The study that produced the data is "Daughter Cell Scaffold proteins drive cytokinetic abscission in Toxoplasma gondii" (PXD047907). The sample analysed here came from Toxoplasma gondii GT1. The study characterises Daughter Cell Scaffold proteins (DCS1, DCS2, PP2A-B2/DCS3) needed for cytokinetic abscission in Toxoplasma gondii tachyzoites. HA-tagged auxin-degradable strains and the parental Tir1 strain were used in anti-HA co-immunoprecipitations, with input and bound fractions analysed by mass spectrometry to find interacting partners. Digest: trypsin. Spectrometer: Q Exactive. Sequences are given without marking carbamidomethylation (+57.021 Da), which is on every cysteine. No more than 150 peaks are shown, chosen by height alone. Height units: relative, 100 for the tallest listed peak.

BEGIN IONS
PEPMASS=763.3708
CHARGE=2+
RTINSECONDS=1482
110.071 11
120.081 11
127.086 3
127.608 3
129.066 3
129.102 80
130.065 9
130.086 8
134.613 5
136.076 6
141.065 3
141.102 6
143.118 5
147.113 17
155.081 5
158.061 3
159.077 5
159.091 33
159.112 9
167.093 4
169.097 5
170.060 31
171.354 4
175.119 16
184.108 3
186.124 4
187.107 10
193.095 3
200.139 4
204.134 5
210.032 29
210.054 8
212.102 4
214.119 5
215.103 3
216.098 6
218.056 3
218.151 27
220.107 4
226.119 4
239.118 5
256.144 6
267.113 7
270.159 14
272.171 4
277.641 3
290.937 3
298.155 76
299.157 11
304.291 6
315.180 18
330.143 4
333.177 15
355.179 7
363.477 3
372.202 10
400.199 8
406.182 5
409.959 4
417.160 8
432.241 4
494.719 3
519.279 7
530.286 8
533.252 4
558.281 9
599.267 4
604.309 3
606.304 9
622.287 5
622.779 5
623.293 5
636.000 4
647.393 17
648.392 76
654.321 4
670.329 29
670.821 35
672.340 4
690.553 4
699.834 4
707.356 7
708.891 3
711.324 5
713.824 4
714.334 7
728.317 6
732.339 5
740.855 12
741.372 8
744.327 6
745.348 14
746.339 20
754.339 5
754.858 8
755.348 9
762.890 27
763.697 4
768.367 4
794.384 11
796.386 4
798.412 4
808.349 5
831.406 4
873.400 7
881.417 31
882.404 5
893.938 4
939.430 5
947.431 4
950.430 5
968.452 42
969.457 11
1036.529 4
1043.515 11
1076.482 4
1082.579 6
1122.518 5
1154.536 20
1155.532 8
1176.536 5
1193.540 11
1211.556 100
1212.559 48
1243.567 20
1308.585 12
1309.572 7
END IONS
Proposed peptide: WKGWSSSTSSVDAK, probability 99%
PTMs: none | Theoretical neutral mass: 1524.7209 Da | Error: +4.0 ppm | Bond coverage: 13 of 13 | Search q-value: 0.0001 | From protein: Nuclease and tudor domain-containing protein (TGGT1_238050, S7URW3) | Observed mass: 1524.727 Da | Residues the ladder does not order: none
Annotation: 147.113 -> y1+ | 218.151 -> y2+ | 333.177 -> y3+ | 432.241 -> y4+ | 519.279 -> y5+ | 606.304 -> y6+ | 707.356 -> y7+ | 794.384 -> y8+ | 881.417 -> y9+ | 968.452 -> y10+ | 1154.536 -> y11+ | 1211.556 -> y12+ | 670.329 -> y13++ | 315.180 -> b2+ | 372.202 -> b3+ | 558.281 -> b4+ | 732.339 -> b6+ | 1193.540 -> b11+ | 1308.585 -> b12+ | 129.102 -> y1-H2O+ | 130.086 -> y1-NH3+ | 200.139 -> y2-H2O+ | 950.430 -> y10-H2O+ | 298.155 -> b2-NH3+ | 355.179 -> b3-NH3+ | 714.334 -> b6-H2O+ | 1076.482 -> b10-H2O+ | 1176.536 -> b11-NH3+ | 530.286 -> a4+ | 754.858 -> prec-NH3++ | 159.112 -> internal-SV-CO | 169.097 -> internal-SV-H2O | 186.124 -> internal-KG | 187.107 -> internal-SV | 215.103 -> internal-VD | 159.091 -> immonium W | 299.157 -> b2-NH3+ 13C | 969.457 -> y10+ 13C | 1155.532 -> y11+ 13C | 1212.559 -> y12+ 13C